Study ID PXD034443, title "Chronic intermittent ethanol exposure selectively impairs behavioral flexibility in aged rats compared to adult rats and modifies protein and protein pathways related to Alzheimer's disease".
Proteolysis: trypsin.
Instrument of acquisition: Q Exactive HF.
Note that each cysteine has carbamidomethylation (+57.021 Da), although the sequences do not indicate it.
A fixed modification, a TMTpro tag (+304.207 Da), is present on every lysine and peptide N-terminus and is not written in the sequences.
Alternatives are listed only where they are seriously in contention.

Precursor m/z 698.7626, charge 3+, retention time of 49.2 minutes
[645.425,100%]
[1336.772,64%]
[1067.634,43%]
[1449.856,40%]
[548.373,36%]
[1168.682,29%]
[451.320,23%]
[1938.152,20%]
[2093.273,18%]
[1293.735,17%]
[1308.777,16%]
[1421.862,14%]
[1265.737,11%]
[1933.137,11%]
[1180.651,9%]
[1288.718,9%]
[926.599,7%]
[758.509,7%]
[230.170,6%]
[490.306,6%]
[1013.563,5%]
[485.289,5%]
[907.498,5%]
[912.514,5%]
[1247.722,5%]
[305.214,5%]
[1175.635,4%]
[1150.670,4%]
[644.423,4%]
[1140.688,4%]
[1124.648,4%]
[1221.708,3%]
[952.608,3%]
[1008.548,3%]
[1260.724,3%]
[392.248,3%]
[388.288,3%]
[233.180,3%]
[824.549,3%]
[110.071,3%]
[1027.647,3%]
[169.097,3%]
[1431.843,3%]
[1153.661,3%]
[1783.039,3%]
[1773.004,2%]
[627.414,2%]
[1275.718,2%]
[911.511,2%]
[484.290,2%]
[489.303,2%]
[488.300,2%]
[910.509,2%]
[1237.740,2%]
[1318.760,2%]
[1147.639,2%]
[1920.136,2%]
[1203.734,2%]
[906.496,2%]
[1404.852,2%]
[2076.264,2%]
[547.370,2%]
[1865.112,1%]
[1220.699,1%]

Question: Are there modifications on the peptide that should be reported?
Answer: No, nothing to report.

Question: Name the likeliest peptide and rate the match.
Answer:
#1 SKQDTPALPPK [99%]

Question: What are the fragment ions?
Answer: 169.097 -> internal PA | 305.214 -> tag ion | 392.248 -> b1 | 451.320 -> y1 | 548.373 -> y2 | 627.414 -> y3-18 | 645.425 -> y3 | 758.509 -> y4 | 824.549 -> b2 | 926.599 -> y6 | 952.608 -> b3 | 1027.647 -> y7 | 1067.634 -> b4 | 1140.688 -> a5 | 1150.670 -> b5-18 | 1168.682 -> b5 | 1237.740 -> a6 | 1247.722 -> b6-18 | 1265.737 -> b6 | 1308.777 -> a7 | 1318.760 -> b7-18 | 1336.772 -> b7 | 1421.862 -> a8 | 1431.843 -> b8-18 | 1449.856 -> b8

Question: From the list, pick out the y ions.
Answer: y1, y2, y3, y4, y6 and y7.

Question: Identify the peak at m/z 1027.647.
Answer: m/z 1027.647 is assigned as y7, that is, the last 7 residues (TPALPPK), charge 1+.